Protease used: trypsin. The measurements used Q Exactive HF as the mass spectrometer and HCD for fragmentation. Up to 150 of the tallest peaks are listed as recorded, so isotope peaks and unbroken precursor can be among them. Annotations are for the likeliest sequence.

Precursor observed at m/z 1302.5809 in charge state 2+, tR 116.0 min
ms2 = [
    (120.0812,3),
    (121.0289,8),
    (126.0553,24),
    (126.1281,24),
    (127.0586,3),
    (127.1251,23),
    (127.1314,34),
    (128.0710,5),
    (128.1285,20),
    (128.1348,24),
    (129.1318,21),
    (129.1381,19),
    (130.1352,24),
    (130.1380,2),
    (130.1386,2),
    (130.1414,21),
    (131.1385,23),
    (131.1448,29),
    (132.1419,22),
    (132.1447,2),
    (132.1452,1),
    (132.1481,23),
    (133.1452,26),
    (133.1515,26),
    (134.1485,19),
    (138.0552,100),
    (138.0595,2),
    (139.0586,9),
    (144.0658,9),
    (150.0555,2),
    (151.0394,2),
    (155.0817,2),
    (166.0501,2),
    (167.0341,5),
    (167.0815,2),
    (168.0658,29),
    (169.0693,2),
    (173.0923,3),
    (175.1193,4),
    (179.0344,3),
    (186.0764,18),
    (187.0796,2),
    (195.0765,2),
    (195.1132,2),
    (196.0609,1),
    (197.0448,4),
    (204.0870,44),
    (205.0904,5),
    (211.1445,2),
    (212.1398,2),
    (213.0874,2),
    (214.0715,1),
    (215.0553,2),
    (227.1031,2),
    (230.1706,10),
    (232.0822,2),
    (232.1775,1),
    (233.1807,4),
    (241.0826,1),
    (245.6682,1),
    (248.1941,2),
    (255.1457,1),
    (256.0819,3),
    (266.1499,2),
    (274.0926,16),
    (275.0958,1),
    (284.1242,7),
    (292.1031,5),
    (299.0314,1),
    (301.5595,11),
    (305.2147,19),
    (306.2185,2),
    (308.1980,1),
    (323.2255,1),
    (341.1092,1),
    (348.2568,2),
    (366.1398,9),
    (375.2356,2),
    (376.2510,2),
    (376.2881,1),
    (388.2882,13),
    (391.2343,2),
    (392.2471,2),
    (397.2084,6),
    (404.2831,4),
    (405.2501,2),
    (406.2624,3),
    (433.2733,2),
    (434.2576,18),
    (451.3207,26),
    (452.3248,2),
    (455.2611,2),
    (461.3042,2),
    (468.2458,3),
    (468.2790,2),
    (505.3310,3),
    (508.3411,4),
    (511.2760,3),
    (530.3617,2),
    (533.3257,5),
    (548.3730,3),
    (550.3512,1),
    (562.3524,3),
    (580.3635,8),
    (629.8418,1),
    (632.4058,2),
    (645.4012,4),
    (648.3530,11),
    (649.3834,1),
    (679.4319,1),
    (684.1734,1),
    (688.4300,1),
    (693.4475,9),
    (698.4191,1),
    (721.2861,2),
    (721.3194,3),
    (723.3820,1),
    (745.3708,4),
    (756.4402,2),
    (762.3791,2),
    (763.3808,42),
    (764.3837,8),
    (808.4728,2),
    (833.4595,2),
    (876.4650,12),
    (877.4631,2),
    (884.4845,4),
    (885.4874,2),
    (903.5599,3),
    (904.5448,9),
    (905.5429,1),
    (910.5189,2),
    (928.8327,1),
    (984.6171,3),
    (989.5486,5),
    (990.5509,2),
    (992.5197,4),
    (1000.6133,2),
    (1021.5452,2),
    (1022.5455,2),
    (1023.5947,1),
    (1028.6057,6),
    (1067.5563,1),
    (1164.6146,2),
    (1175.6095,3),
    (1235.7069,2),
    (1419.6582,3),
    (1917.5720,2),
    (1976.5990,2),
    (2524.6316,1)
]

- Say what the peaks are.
  451.3207,y(1) +K[TMTpro]
580.3635,y(2) +E
693.4475,y(3) +I
808.4728,y(4) +D
434.2576,b(1) +[TMTpro]-E
533.3257,b(2) +V
648.3530,b(3) +D
763.3808,b(4) +D
876.4650,b(5) +I
989.5486,b(6) +L
1175.6095,b(8) +GE
562.3524,y(2)-H2O
992.5197,y(6)-H3PO4
745.3708,b(4)-H2O
406.2624,a(1)
505.3310,a(2)
305.2147,whole tag
126.1281,tag reporter
127.1251,tag reporter
127.1314,tag reporter
128.1285,tag reporter
128.1348,tag reporter
129.1318,tag reporter
129.1381,tag reporter
130.1352,tag reporter
130.1380,tag reporter
130.1386,tag reporter
130.1414,tag reporter
131.1385,tag reporter
131.1448,tag reporter
132.1419,tag reporter
132.1447,tag reporter
132.1452,tag reporter
132.1481,tag reporter
133.1452,tag reporter
133.1515,tag reporter
134.1485,tag reporter
306.2185,whole tag isotope
452.3248,y(1) isotope
764.3837,b(4) isotope
877.4631,b(5) isotope
990.5509,b(6) isotope

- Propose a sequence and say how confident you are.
  [TMTpro]-EVDDILGEGS[Phospho]DDS[Phospho]DIEK[TMTpro] (confidence 99%)